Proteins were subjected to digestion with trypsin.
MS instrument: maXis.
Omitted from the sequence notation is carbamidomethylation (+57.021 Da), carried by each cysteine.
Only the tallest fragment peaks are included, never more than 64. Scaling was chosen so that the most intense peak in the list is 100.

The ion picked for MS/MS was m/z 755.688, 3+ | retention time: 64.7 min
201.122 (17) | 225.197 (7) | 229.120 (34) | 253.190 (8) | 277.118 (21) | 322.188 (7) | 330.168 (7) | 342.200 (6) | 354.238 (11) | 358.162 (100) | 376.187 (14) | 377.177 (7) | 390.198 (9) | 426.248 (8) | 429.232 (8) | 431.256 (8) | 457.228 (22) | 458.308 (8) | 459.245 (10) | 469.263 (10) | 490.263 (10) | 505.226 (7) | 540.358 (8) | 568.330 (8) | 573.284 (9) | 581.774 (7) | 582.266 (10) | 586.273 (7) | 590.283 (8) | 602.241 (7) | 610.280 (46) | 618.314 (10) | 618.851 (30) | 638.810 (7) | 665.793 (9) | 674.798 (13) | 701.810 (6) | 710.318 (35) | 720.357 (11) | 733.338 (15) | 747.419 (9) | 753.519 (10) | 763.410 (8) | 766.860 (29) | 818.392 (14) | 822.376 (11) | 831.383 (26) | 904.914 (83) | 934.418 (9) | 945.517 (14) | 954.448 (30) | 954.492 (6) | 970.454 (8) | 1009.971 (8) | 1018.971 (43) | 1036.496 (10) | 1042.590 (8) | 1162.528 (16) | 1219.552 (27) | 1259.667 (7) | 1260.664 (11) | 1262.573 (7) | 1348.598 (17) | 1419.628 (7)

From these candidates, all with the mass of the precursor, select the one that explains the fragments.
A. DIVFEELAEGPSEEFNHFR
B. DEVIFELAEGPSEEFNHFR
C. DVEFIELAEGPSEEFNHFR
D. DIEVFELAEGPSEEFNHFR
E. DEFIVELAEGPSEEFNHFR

Answer: D
Matched b and y fragment ions: 17 for A, 17 for B, 15 for C, 21 for D and 16 for E.

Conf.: 99%
Fragment matches: a(2) 201.122; b(2) 229.120; int. FE 277.118; y(2) 322.188; a(3) 330.168; int. IEV 342.200; b(3) 358.162; int. EVF 376.187; a(4) 429.232; b(4) 457.228; y(3) 459.245; int. EVFE 505.226; y(4) 573.284; y(9)^2+ 581.774; y(10)^2+ 610.280; y(11)-18^2+ 665.793; y(11)^2+ 674.798; y(12)-17^2+ 701.810; y(12)^2+ 710.318; y(5) 720.357; b(6) 733.338; y(13)^2+ 766.860; y(14)-18^2+ 822.376; y(14)^2+ 831.383; y(15)^2+ 904.914; y(16)^2+ 954.448; y(17)-18^2+ 1009.971; y(17)^2+ 1018.971; y(9) 1162.528; y(10) 1219.552; y(11) 1348.598; y(12) 1419.628